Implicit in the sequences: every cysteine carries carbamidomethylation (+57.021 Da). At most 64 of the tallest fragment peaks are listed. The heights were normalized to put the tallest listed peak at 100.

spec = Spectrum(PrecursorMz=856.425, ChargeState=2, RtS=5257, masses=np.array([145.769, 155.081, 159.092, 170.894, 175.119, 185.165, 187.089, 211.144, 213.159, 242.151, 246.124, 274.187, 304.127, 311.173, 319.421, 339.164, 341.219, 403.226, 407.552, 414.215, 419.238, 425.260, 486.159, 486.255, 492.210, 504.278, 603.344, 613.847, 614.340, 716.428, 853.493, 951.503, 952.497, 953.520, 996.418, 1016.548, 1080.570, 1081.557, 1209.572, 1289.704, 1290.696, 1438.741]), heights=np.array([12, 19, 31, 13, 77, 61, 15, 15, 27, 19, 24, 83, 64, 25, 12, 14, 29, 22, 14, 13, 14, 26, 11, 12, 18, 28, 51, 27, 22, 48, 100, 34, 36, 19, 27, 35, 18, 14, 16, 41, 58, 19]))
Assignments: 175.119: y1; 274.187: y2; 403.226: y3; 504.278: y4; 603.344: y5; 716.428: y6; 853.493: y7; 1016.548: y8; 613.847: y10++; 1438.741: y12; 486.159: b4; 996.418: b8; 246.124: a2; 185.165: int. LV-CO; 211.144: int. PL; 213.159: int. LV; 414.215: int. LYH; 159.092: imm(W)
Peptide: SWN[-17.0265]DPLYHLVTEVR
Confidence in the match: likely, 70%

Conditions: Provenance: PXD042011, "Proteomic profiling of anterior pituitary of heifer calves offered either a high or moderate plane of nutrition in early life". This sample is of Bos taurus origin. Recorded for this sample: material: anterior pituitary; treatment: high plane of nutrition; time: 21 weeks of age. Proteins were digested with trypsin. Fragment spectra were generated by HCD and measured on Q Exactive HF.